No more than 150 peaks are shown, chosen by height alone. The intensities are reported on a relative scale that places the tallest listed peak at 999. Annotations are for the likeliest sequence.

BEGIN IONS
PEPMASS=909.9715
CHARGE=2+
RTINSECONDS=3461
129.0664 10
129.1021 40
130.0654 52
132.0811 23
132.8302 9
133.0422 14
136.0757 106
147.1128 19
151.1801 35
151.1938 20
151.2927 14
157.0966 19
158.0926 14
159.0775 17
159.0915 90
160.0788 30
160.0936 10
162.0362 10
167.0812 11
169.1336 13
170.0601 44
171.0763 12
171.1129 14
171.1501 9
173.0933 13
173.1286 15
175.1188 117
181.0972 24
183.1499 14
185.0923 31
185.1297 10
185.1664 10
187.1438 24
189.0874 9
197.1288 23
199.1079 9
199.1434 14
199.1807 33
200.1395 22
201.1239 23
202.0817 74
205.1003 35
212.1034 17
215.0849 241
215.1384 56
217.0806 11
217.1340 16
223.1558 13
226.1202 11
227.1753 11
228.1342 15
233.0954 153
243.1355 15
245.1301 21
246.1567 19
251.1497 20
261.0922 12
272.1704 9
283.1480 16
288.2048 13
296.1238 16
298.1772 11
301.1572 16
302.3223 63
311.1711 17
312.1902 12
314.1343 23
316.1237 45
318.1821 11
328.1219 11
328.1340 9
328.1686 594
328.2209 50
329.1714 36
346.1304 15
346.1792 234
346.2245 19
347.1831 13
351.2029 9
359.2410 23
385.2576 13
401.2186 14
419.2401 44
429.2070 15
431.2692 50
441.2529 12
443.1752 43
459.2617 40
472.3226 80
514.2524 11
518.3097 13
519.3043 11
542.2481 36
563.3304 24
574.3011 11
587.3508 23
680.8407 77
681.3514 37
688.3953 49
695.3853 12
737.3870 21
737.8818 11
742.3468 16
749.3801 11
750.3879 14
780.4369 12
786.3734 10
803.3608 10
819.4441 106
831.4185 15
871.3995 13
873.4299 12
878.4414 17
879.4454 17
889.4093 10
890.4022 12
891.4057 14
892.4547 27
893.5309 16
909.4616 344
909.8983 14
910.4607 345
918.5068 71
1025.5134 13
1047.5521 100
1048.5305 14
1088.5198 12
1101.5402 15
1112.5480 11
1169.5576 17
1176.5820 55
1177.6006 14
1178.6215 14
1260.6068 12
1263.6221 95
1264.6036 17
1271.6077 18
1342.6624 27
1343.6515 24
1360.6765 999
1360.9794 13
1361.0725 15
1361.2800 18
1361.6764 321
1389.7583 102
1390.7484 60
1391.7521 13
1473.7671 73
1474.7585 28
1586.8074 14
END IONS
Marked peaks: int. PS-CO = 157.0966 | y_1-NH3 = 158.0926 | int. PS-H2O = 167.0812 | y_1 = 175.1188 | int. PS = 185.0923 | int. LA = 185.1297 | int. TI-CO = 187.1438 | int. SE-CO = 189.0874 | int. TI-H2O = 197.1288 | int. IL-CO = 199.1807 | a_2 = 205.1003 | b_2-H2O = 215.0849 | int. TI = 215.1384 | int. SE = 217.0806 | int. IL = 227.1753 | b_2 = 233.0954 | y_2 = 246.1567 | int. PSE-H2O = 296.1238 | int. LPS = 298.1772 | int. PSE = 314.1343 | a_3 = 318.1821 | b_3-H2O = 328.1686 | int. TIL = 328.2209 | b_3-H2O M+1 = 329.1714 | b_3 = 346.1792 | b_3 M+1 = 347.1831 | y_3 = 359.2410 | a_4 = 431.2692 | b_4-H2O = 441.2529 | int. PSEE = 443.1752 | b_4 = 459.2617 | y_4 = 472.3226 | int. PSEEV = 542.2481 | y_5 = 587.3508 | y_12 2+ = 680.8407 | y_6 = 688.3953 | y_13 2+ = 737.3870 | y_7 = 819.4441 | y_8 = 918.5068 | y_9 = 1047.5521 | y_10 = 1176.5820 | y_11 = 1263.6221 | y_12-H2O = 1342.6624 | y_12 = 1360.6765 | y_13 = 1473.7671 | y_13 M+1 = 1474.7585
ID: MTILPSEEVMTDLLAR
Chance of being right: 0.99
Molecular formula: C78H135N19O26S2
Precursor error: +1.0 ppm
Explained intensity: 55%
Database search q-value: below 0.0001
Source protein: Putative Alanine aminotransferase (QR46_4462, A0A132NNI4)
Observed mass: 1817.928 Da
Order not shown by the fragments: M1-T2

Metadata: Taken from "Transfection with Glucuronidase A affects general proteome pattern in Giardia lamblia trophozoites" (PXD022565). The origin of the sample is Giardia duodenalis assemblage B. Experimental condition: strain: WBC6; material: trophozoites; genotype: wild type (untransfected); medium: modified TYI-S-33. Proteins were cut into peptides with trypsin. The spectra come from Q Exactive HF, and fragmentation was by HCD.